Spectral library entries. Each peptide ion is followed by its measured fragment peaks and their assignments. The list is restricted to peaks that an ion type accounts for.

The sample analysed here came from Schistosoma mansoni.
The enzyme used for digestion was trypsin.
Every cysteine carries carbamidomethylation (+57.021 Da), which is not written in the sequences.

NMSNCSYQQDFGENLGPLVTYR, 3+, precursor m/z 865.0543
183.149/37 (internal PL-CO)
187.072/42 (internal GE)
200.139/17 (internal NL-CO)
211.144/18 (internal PL)
218.096/51 (a2)
228.135/17 (internal NL)
229.065/19 (b2-NH3)
244.093/20 (internal QD)
246.091/66 (b2)
275.081/19 (internal NC)
301.115/18 (internal GEN)
439.230/179 (y3)
538.299/109 (y4)
651.384/51 (y5)
748.436/354 (y6)
805.456/999 (y7)
840.273/20 (b7-NH3)
918.542/154 (y8)
1015.558/20 (y9-NH3)
1032.584/183 (y9)
1201.622/44 (y11-NH3)
1218.645/176 (y11)
1228.433/32 (b10)
1365.714/26 (y12)
Confidence: 99%